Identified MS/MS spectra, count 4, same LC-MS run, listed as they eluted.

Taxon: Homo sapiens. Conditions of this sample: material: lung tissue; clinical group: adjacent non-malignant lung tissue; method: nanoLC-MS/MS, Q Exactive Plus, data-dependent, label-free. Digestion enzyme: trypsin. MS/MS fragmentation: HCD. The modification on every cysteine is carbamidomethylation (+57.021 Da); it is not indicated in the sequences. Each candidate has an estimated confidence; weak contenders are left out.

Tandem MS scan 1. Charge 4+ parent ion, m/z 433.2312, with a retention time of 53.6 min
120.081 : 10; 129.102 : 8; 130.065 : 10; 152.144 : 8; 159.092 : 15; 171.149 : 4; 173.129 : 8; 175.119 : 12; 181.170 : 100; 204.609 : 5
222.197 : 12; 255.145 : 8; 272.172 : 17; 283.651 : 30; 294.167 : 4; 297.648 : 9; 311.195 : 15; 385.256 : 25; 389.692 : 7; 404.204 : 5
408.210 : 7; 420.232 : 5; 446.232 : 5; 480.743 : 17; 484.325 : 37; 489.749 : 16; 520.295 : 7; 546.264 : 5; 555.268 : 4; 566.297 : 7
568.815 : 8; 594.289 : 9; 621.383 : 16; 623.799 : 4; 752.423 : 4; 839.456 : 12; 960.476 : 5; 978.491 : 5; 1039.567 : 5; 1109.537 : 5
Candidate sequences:
1) HRNWPSLSMHVLPR 99%
Modifications: none
Molecular formula: C77H120N26O18S
Calculated monoisotopic mass: 1728.8995 Da
Matched intensity: 61%
Backbone bonds with an ion: 12 of 13
Order not fixed by the main ion series: H1-R2
Fragment matches:
- 175.119: y1 +R
- 272.172: y2 +P
- 385.256: y3 +L
- 484.325: y4 +V
- 621.383: y5 +H
- 311.195: y5(2+)
- 752.423: y6 +M
- 839.456: y7 +S
- 420.232: y7(2+)
- 1039.567: y9 +SL
- 520.295: y9(2+)
- 568.815: y10(2+) +P
- 294.167: b2 +HR
- 408.210: b3 +N
- 204.609: b3(2+)
- 594.289: b4 +W
- 297.648: b4(2+)
- 389.692: b6(2+) +PS
- 446.232: b7(2+) +L
- 978.491: b8 +S
- 489.749: b8(2+)
- 1109.537: b9 +M
- 555.268: b9(2+)
- 623.799: b10(2+) +H
- 255.145: y2-NH3
- 960.476: b8-H2O
- 480.743: b8-H2O(2+)
- 546.264: b9-H2O(2+)
- 566.297: a4
- 159.092: imm. W

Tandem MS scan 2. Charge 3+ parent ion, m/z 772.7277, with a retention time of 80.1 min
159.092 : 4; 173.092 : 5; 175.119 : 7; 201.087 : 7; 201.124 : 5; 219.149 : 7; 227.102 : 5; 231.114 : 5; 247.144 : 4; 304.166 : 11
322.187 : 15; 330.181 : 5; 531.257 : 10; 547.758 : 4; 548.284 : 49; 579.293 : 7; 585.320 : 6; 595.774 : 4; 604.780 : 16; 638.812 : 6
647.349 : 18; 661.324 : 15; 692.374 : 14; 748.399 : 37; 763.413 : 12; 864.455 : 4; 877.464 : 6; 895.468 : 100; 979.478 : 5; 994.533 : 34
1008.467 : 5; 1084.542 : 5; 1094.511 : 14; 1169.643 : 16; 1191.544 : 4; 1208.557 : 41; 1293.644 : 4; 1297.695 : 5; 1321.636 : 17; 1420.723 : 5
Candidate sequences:
1) AELQHIATDDNLVFTVPEFR selected as M+1 90%
Modifications: none
Molecular formula: C104H159N27O33
Calculated monoisotopic mass: 2314.1594 Da
Matched intensity: 87%
Backbone bonds with an ion: 15 of 19
Order not fixed by the main ion series: A1-E2, L3-H5, P17-E18
Fragment matches:
- 175.119: y1 +R
- 322.187: y2 +F
- 548.284: y4 +PE
- 647.349: y5 +V
- 748.399: y6 +T
- 895.468: y7 +F
- 994.533: y8 +V
- 201.087: b2 +AE
- 579.293: b5 +LQH
- 692.374: b6 +I
- 763.413: b7 +A
- 864.455: b8 +T
- 979.478: b9 +D
- 1094.511: b10 +D
- 547.758: b10(2+)
- 1208.557: b11 +N
- 604.780: b11(2+)
- 1321.636: b12 +L
- 661.324: b12(2+)
- 1420.723: b13 +V
- 531.257: y4-NH3
- 877.464: y7-H2O
- 595.774: b11-H2O(2+)
- 173.092: a2
- 1293.644: a12
- 201.124: internal TV
- 219.149: internal VF-CO
- 227.102: internal PE
- 247.144: internal VF

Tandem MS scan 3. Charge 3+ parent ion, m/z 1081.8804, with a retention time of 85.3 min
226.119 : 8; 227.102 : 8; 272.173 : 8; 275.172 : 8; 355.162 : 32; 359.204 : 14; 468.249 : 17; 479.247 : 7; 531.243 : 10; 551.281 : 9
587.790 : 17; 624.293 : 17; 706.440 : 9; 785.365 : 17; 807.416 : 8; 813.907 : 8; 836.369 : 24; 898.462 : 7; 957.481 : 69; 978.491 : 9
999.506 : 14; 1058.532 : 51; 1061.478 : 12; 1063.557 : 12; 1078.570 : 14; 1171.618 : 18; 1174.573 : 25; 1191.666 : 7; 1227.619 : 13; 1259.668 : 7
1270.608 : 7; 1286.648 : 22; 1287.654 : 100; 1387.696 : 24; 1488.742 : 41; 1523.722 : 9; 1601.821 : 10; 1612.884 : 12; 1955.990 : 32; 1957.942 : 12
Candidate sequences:
1) MQHLNPDPQLIPEQITTDITPECLVSPR selected as M+1 90%
Modifications: only the fixed ones
Molecular formula: C140H228N38O46S2
Calculated monoisotopic mass: 3241.6111 Da
Matched intensity: 79%
Backbone bonds with an ion: 14 of 27
Order not fixed by the main ion series: M1-N5, P6-D7, P8-Q9, P12-Q14, P21-V25, P27-R28
Fragment matches:
- 272.173: y2 +PR
- 359.204: y3 +S
- 957.481: y8
- 479.247: y8(2+)
- 1058.532: y9 +T
- 1171.618: y10 +I
- 1286.648: y11 +D
- 1387.696: y12 +T
- 1488.742: y13 +T
- 1601.821: y14 +I
- 1955.990: y17 +PEQ
- 978.491: y17(2+)
- 624.293: b5
- 836.369: b7 +PD
- 1061.478: b9 +PQ
- 531.243: b9(2+)
- 1174.573: b10 +L
- 587.790: b10(2+)
- 1287.654: b11 +I
- 1270.608: b11-NH3
- 226.119: internal PQ
- 227.102: internal PE
- 355.162: internal PEQ
- 468.249: internal IPEQ
- 551.281: internal PDPQL

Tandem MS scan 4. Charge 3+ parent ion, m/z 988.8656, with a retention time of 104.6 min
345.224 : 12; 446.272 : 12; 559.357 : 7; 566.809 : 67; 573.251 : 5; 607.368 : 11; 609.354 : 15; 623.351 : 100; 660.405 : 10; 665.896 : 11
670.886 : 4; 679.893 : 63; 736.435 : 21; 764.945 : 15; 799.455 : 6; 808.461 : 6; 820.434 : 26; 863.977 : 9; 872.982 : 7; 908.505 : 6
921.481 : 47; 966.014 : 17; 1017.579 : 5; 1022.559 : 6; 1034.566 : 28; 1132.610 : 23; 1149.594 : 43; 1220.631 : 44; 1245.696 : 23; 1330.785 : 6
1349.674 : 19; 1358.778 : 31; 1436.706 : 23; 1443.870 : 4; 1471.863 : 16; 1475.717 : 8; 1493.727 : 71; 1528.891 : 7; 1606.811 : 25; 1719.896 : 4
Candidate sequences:
1) LSLHRPALEDLLLGSEAN[Deamidated]LTCTLTGLR 99%
Modifications: deamidation on N18
Molecular formula: C128H218N36O42S
Calculated monoisotopic mass: 2963.5750 Da
Matched intensity: 96%
Backbone bonds with an ion: 17 of 26
Order not fixed by the main ion series: L1-R5, P6-E9, G25-R27
Fragment matches:
- 345.224: y3 +GLR
- 446.272: y4 +T
- 559.357: y5 +L
- 660.405: y6 +T
- 820.434: y7 +C
- 921.481: y8 +T
- 1034.566: y9 +L
- 1149.594: y10 +N[Deamidated]
- 1220.631: y11 +A
- 1349.674: y12 +E
- 1436.706: y13 +S
- 1493.727: y14 +G
- 1606.811: y15 +L
- 1719.896: y16 +L
- 607.368: b5
- 1017.579: b9
- 1132.610: b10 +D
- 566.809: b10(2+)
- 1245.696: b11 +L
- 623.351: b11(2+)
- 1358.778: b12 +L
- 679.893: b12(2+)
- 1471.863: b13 +L
- 736.435: b13(2+)
- 1528.891: b14 +G
- 764.945: b14(2+)
- 808.461: b15(2+) +S
- 872.982: b16(2+) +E
- 908.505: b17(2+) +A
- 966.014: b18(2+) +N[Deamidated]
- 1022.559: b19(2+) +L
- 1475.717: y14-H2O
- 670.886: b12-H2O(2+)
- 799.455: b15-H2O(2+)
- 863.977: b16-H2O(2+)
- 1330.785: a12
- 1443.870: a13